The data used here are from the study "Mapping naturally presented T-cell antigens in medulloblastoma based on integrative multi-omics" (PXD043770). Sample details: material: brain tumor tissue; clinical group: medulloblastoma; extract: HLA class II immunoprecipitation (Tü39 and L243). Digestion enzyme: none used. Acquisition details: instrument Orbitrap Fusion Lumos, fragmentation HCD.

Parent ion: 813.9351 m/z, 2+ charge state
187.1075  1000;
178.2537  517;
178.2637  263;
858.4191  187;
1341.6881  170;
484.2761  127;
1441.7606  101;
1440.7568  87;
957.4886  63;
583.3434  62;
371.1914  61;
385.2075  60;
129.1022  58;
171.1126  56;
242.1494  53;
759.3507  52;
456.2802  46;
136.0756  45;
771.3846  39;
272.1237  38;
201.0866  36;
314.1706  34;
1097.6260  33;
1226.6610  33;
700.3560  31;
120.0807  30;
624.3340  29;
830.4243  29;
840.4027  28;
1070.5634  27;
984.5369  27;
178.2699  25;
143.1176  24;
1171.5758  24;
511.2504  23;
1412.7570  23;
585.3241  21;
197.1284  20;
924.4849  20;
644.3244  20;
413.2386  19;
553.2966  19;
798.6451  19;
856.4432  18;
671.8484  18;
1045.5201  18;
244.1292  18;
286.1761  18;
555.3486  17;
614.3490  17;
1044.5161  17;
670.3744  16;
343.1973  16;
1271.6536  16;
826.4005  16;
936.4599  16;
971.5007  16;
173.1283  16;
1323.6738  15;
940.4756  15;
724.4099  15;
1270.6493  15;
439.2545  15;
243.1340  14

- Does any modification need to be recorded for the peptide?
  Nope.

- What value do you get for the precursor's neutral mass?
  First m/z − 1.00728, then × 2: 1625.856 Da.

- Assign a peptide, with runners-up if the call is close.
  VAAELVSADKIEDVPA, probability 0.99

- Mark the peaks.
  187.1075  y2
1341.6881  b13
484.2761  b5
1441.7606  b14 M+1
1440.7568  b14
957.4886  y9
583.3434  b6
371.1914  b4
385.2075  internal AAEL
171.1126  b2
242.1494  b3
456.2802  a5
272.1237  internal AAE
201.0866  internal AE
314.1706  internal AEL
1097.6260  b11
1226.6610  b12
984.5369  b10
143.1176  a2
1412.7570  a14
197.1284  internal VP
413.2386  internal AELV
856.4432  b9
1045.5201  y10 M+1
244.1292  internal DK
286.1761  y3
555.3486  a6
1044.5161  y10
670.3744  b7
343.1973  a4
1323.6738  b13-18
243.1340  internal EL

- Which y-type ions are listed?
  y2, y3, y9 and y10.

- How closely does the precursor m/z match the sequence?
  theoretical_mz=813.9329; error=+2.7 ppm.